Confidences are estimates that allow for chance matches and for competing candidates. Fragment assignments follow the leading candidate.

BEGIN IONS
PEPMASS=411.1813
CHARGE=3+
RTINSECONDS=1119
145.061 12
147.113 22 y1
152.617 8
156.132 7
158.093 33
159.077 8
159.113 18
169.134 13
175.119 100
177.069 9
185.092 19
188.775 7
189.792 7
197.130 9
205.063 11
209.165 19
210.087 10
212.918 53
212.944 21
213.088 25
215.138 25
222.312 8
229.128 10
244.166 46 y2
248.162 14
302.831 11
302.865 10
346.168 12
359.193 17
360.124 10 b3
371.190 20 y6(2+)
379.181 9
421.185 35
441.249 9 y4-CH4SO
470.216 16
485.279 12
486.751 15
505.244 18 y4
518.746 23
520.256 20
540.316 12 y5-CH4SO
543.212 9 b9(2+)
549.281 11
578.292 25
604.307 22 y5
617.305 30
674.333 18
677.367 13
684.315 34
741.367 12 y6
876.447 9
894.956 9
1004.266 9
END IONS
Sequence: M(+15.99)PDMHVNM(+15.99)PK
Estimated probability: 80%
Next best: MPDM(+15.99)HVNM(+15.99)PK, probability 15%
The site of the modification is ambiguous.
Protein match: Neuroblast differentiation-associated protein AHNAK (AHNAK, Q09666); Protein's organism: Homo sapiens; Measured neutral mass: 1230.522 Da

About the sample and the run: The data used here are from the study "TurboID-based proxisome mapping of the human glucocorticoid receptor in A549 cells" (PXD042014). The biological material was derived from Homo sapiens. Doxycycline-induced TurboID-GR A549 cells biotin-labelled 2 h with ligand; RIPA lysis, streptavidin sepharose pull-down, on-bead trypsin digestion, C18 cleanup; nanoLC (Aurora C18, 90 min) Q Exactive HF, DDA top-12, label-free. Recorded for this sample: strain: A549; material: cells; extract: streptavidin pull-down of biotinylated proteins. Protein cleavage by trypsin. Measured on Q Exactive HF (HCD).